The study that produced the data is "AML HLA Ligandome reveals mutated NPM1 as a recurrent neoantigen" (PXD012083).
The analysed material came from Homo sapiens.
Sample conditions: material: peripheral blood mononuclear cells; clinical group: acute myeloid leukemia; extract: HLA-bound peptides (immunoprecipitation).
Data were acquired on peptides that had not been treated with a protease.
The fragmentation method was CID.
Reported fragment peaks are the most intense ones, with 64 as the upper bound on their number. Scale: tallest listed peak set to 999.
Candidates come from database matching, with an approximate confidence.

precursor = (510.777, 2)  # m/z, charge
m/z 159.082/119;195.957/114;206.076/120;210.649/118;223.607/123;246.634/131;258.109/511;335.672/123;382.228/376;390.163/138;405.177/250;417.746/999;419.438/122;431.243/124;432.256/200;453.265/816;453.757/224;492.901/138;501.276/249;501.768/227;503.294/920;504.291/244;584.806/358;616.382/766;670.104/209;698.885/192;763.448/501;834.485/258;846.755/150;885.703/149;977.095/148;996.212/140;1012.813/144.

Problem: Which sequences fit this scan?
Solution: DAAFLAREK, confident

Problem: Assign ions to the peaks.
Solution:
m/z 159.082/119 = ?;195.957/114 = ?;206.076/120 = ?;210.649/118 = ?;223.607/123 = ?;246.634/131 = ?;258.109/511 = b3;335.672/123 = ?;382.228/376 = y6++;390.163/138 = ?;405.177/250 = b4;417.746/999 = y7++;419.438/122 = ?;431.243/124 = ?;432.256/200 = y3;453.265/816 = y8++;453.757/224 = ?;492.901/138 = ?;501.276/249 = ?;501.768/227 = p-H2O++;503.294/920 = y4;504.291/244 = ?;584.806/358 = ?;616.382/766 = y5;670.104/209 = ?;698.885/192 = ?;763.448/501 = y6;834.485/258 = y7;846.755/150 = ?;885.703/149 = ?;977.095/148 = ?;996.212/140 = ?;1012.813/144 = ?.

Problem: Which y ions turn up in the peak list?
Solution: y3, y4, y5, y6, y7 and y8.

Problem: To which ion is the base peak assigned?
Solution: The identity of the m/z 417.746 peak is y7++: the last 7 residues (AFLAREK), charge 2+.

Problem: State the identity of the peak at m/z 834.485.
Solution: That peak, m/z 834.485, is y7: the last 7 residues (AFLAREK), charge 1+.